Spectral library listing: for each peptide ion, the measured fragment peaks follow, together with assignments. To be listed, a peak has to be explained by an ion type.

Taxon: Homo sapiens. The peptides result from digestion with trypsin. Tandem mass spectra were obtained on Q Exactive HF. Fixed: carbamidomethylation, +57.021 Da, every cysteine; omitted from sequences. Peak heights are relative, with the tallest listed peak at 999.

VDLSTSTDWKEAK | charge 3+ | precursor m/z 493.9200
129.10, 485 (y1-H2O+)
130.09, 218 (y1-NH3+)
147.11, 105 (y1+)
159.09, 188 (immonium W)
161.09, 283 (ST-CO internal)
171.08, 178 (ST-H2O internal)
187.11, 399 (a2+)
189.09, 238 (ST internal)
201.12, 999 (y2-NH3+)
215.10, 447 (b2+)
218.15, 372 (y2+)
229.12, 219 (DL internal)
315.18, 70 (WK internal)
329.18, 165 (y3-H2O+)
347.19, 97 (y3+)
444.22, 70 (WKE internal)
475.29, 104 (y4+)
482.74, 177 (y8++)
490.19, 62 (STDW internal)
515.26, 56 (WKEA internal)
533.26, 83 (y9++)
576.78, 80 (y10++)
661.37, 320 (y5+)
776.40, 209 (y6+)
877.44, 210 (y7+)
964.47, 403 (y8+)
1065.52, 66 (y9+)
1152.55, 166 (y10+)
Estimated confidence: strong

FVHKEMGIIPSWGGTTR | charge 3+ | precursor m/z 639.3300
110.07, 92 (immonium H)
120.08, 574 (immonium F)
159.09, 81 (immonium W)
175.12, 192 (y1+)
185.09, 60 (PS internal)
219.15, 61 (a2+)
384.20, 89 (b3+)
431.21, 103 (y8++)
471.75, 65 (b8++)
491.26, 282 (y5+)
677.34, 227 (y6+)
764.37, 367 (y7+)
829.40, 102 (b7+)
861.42, 999 (y8+)
942.49, 225 (b8+)
Estimated confidence: strong

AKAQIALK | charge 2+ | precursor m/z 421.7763
129.10, 999 (y1-H2O+)
130.09, 127 (y1-NH3+)
147.11, 161 (y1+)
183.11, 43 (b2-NH3+)
185.13, 13 (IA internal)
200.10, 95 (AQ internal)
200.14, 75 (b2+)
260.20, 62 (y2+)
313.19, 99 (AQI internal)
331.23, 82 (y3+)
377.75, 50 (y7-NH3++)
384.22, 117 (AQIA internal)
386.26, 90 (y7++)
444.32, 66 (y4+)
495.29, 11 (b5-NH3+)
512.32, 36 (b5+)
555.35, 25 (y5-NH3+)
572.38, 37 (y5+)
583.35, 30 (b6+)
643.41, 381 (y6+)
771.51, 13 (y7+)
Estimated confidence: very strong